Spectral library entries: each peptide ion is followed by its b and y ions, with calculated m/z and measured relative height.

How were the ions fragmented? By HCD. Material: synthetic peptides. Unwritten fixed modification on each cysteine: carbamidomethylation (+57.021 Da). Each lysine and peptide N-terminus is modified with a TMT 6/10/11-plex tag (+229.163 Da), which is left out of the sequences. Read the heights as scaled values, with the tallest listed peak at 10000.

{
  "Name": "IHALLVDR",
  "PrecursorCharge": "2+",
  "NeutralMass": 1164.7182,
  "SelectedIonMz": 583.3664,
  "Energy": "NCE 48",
  "ions": [[175.119,10000,"y1"],[290.146,700,"y2"],[332.721,400,"b4++"],[343.254,3799,"b1"],[389.214,500,"y3"],[412.243,100,"y7++"],[480.313,4900,"b2"],[502.298,500,"y4"],[551.350,4399,"b3"],[615.382,700,"y5"],[664.434,1100,"b4"],[686.420,1000,"y6"],[823.478,700,"y7"]]
}

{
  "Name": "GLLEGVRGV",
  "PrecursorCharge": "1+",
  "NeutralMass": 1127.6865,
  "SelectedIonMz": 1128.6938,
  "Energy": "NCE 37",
  "ions": [[287.192,4199,"b1"],[331.209,1500,"y3"],[400.276,10000,"b2"],[430.277,600,"y4"],[487.299,9902,"y5"],[513.360,7900,"b3"],[616.341,1000,"y6"],[642.402,8198,"b4"],[699.424,8198,"b5"],[729.425,800,"y7"],[798.492,3999,"b6"],[842.509,400,"y8"],[954.593,2500,"b7"],[1011.615,700,"b8"]]
}

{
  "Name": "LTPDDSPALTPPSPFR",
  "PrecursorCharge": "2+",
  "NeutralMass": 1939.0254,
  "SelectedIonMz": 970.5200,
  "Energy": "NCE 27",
  "ions": [[175.119,600,"y1"],[343.254,6401,"b1"],[419.240,500,"y3"],[444.302,10000,"b2"],[603.325,200,"y5"],[656.382,3301,"b4"],[700.378,3601,"y6"],[771.409,8398,"b5"],[799.396,300,"y15++"],[801.425,700,"y7"],[858.441,800,"b6"],[914.509,200,"y8"],[955.493,500,"b7"],[1082.599,500,"y10"],[1139.615,400,"b9"],[1169.631,2900,"y11"],[1240.662,800,"b10"],[1284.658,700,"y12"],[1496.738,700,"y14"]]
}

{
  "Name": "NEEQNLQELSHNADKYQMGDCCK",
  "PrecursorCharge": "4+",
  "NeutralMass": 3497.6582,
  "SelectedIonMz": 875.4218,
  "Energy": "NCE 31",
  "ions": [[344.213,555,"b1"],[376.276,3611,"y1"],[473.256,833,"b2"],[536.306,555,"y2"],[602.298,1389,"b3"],[695.662,3611,"y13+++"],[696.337,4443,"y3"],[724.673,1389,"y14+++"],[730.357,2500,"b4"],[737.047,833,"b15+++"],[762.367,1389,"y15+++"],[776.384,555,"b11++"],[791.401,833,"b16+++"],[805.382,833,"y16+++"],[824.406,4722,"y9++"],[833.405,1945,"b12++"],[834.087,2500,"b17+++"],[844.400,6665,"b5"],[848.068,1111,"y17+++"],[868.385,3611,"y5"],[877.767,1666,"b18+++"],[881.920,2222,"y10++"],[896.774,1111,"b19+++"],[917.439,5000,"y11++"],[926.437,1666,"b14++"],[935.117,2500,"b20+++"],[957.484,4722,"b6"],[966.463,833,"y20+++"],[974.460,9443,"y12++"],[999.426,1945,"y6"],[1042.990,6113,"y13++"],[1085.542,1945,"b7"],[1086.505,10000,"y14++"],[1127.484,1111,"y7"],[1143.047,3611,"y15++"],[1186.598,555,"b16++"],[1207.569,3057,"y16++"],[1214.585,3057,"b8"],[1271.598,1111,"y17++"],[1290.548,833,"y8"],[1327.669,1666,"b9"],[1414.701,1666,"b10"]]
}